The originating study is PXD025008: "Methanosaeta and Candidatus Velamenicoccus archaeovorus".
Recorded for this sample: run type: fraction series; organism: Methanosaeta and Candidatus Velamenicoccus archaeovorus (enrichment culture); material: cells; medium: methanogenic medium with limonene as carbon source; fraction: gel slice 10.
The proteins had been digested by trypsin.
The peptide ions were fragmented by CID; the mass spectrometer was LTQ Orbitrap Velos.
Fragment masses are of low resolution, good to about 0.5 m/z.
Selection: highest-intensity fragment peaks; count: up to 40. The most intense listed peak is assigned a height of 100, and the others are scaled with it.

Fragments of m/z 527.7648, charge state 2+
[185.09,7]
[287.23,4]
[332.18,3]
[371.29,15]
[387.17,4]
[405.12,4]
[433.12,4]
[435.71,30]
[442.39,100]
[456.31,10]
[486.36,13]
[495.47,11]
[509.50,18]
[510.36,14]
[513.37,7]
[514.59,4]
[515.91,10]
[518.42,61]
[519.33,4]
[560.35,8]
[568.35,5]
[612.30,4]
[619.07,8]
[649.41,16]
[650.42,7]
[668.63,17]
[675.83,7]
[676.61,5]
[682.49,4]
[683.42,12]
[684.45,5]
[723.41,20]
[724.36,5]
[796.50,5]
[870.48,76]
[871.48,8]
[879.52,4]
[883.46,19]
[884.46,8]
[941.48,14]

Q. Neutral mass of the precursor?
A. In daltons, 1053.515, from (m/z − 1.00728) × 2.

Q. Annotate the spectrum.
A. 185.09 [b2], 332.18 [b3], 435.71 [y7++], 495.47 [b4], 518.42 [parent-H2O++], 560.35 [y5], 723.41 [y6], 724.36 [b6], 870.48 [y7], 871.48 [y7 iso1], 941.48 [y8]

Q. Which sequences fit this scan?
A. IAFYNDSPK (prob. 0.99)

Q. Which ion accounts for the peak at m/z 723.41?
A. For m/z 723.41, the assignment is y6: the last 6 residues (YNDSPK), charge 1+.

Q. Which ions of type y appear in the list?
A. y5, y6, y7 and y8.

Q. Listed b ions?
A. b2, b3, b4 and b6.